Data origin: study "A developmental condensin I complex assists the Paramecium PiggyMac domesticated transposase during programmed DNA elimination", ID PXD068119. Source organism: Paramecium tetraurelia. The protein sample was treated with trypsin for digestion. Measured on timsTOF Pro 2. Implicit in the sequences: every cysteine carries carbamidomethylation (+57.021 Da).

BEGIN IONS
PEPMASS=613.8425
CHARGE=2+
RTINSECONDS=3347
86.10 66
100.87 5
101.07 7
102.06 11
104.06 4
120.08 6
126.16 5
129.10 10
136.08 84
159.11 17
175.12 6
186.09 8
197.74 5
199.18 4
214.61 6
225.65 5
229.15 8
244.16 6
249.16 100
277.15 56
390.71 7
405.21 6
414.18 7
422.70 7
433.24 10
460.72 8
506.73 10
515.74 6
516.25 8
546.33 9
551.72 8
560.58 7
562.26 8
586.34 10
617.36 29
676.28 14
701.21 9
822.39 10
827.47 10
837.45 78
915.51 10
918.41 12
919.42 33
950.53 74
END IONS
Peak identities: y4 (433.24) | y5 (546.33) | y6 (617.36) | y7++ (390.71) | y8 (837.45) | y9 (950.53) | b2 (277.15) | y1-H2O (129.10) | a2 (249.16) | int. NA (186.09) | immonium L/I (86.10) | immonium Y (136.08)
Best candidate: YLIGYALTNAK
Conf.: 0.99
Alternatives: none
PTMs: none; Calculated monoisotopic mass: 1225.6707 Da; Mass error: -0.2 ppm; Protein match: Uncharacterized protein (GSPATT00029681001, A0BKI3); Residues: 691-701; Neutral mass: 1225.670 Da; Order taken from the database: Y1-L2, T8-K11